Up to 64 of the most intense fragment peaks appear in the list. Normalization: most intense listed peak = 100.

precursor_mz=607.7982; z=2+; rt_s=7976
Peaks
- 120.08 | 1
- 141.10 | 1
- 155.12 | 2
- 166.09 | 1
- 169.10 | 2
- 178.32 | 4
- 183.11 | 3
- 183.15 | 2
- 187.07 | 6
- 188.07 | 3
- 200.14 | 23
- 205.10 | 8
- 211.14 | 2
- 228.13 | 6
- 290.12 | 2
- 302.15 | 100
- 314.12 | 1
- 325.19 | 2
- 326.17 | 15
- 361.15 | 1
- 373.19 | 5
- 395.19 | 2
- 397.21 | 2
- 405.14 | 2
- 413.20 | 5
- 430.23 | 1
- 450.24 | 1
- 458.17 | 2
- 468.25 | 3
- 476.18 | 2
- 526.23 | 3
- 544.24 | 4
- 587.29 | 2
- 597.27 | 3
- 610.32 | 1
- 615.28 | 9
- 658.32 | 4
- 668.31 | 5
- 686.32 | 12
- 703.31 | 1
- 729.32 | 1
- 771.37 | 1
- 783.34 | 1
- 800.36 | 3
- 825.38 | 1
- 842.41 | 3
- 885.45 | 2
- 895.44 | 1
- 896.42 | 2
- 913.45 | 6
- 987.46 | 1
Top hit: NLPLDSMAAPW
Confidence: 99%
Modified residues: none
Calculated monoisotopic mass: 1213.5801 Da
Precursor error: +1.4 ppm
Share of listed intensity explained: 74%
Cleavages seen: 6 of 10
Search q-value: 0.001
Protein match: N-acetylmuramoyl-L-alanine amidase (PGLYRP2, Q96PD5)
Residues: 139-149
Taxon: Homo sapiens
Neutral mass: 1213.582 Da
Specificity: one end was not made by the enzyme
Order taken from the database: N1-L2, L4-M7
Interpreted peaks:
302.15 y2
200.14 a2
326.17 internal PLD
615.28 internal PLDSMA
205.10 y1
913.45 b9
228.13 b2
373.19 y3
413.20 internal PLDS
544.24 internal PLDSM
842.41 b8
325.19 b3
183.15 internal LP-CO
405.14 internal DSMA
169.10 internal AP
896.42 b9-NH3
290.12 internal SMA
211.14 internal LP
885.45 a9
987.46 y9
361.15 internal SMAA
895.44 b9-H2O
825.38 b8-NH3
141.10 internal AP-CO
771.37 b7

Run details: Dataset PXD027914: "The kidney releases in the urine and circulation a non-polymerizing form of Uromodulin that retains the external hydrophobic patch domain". The sample was sourced from Homo sapiens. Sample details: method: Orbitrap Fusion Lumos, chymotrypsin digest, EThcD. Digestion protease: chymotrypsin. Fragmentation was carried out by HCD.